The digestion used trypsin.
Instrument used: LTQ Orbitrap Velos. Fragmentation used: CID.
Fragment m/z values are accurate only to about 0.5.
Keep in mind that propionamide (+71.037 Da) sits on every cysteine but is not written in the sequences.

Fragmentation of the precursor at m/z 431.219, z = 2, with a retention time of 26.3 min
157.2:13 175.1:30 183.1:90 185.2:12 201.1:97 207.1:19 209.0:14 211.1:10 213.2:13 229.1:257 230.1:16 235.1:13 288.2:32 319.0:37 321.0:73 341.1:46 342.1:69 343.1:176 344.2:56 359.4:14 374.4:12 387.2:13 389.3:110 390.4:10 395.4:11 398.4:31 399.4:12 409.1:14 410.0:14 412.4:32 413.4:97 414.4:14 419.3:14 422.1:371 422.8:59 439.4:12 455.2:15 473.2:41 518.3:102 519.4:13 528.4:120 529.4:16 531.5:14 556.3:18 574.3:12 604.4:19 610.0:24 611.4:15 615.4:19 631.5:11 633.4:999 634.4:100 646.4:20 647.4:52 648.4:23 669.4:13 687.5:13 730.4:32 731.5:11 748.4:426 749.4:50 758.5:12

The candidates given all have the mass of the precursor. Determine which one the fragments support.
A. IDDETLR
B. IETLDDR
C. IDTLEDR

Result: A, IDDETLR. Matched b and y ions by option: 12 for A, 6 for B and 7 for C.

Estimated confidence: near certain
Peak labels: 175.1 is y1+ | 201.1 is a2+ | 229.1 is b2+ | 288.2 is y2+ | 344.2 is b3+ | 389.3 is y3+ | 390.4 is y3+ 13C | 422.1 is p-H2O++ | 473.2 is b4+ | 518.3 is y4+ | 519.4 is y4+ 13C | 633.4 is y5+ | 634.4 is y5+ 13C | 730.4 is y6-H2O+ | 731.5 is y6-H2O+ 13C | 748.4 is y6+ | 749.4 is y6+ 13C